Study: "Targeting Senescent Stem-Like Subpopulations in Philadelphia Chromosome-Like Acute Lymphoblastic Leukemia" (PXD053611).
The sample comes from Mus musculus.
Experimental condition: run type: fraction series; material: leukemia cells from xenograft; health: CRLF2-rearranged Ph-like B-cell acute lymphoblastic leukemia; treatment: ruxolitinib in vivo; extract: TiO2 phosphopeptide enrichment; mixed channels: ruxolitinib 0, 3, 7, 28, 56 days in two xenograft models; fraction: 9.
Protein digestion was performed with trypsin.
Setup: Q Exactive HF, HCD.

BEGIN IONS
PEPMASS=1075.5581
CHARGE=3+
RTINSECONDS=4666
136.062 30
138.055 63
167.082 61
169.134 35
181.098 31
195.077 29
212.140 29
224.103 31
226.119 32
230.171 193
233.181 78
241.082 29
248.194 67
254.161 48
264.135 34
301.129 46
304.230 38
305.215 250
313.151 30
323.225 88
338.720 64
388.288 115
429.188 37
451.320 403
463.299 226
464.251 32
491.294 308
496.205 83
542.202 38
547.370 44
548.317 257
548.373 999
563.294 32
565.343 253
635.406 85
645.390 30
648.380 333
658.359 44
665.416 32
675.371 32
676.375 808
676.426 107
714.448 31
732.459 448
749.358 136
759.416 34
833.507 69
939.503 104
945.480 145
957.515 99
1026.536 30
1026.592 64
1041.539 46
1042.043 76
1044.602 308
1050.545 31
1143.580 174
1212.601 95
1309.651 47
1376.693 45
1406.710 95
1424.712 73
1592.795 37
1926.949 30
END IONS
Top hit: (+304.21)-WGQPPSPTPVPRPPDADPNT(+79.97)PSPK(+304.21) with an M+1 precursor
Match confidence: 90%
Modified residues: a TMTpro tag on the N-terminus, phosphorylation on T20 and a TMTpro tag on K24
Calculated mass: 3222.6360 Da
Share of listed intensity explained: 61%
Bond coverage: 9 of 23
Observed mass: 3223.652 Da (M+1 peak)
Assignments: 548.373 (y2), 676.375 (b3), 732.459 (y4), 451.320 (y1), 648.380 (a3), 491.294 (b1), 548.317 (b2), 305.215 (cleaved tag), 463.299 (a1), 939.503 (b6-H2O), 957.515 (b6), 635.406 (y3), 496.205 (internal PPDAD), 1042.043 (b17-NH3^2), 1026.592 (y7-H3PO4), 254.161 (internal PR), 1041.539 (b17-H2O^2), 658.359 (b3-H2O), 226.119 (internal QP), 563.294 (internal PRPPD), 1050.545 (b17^2), 714.448 (y4-H2O)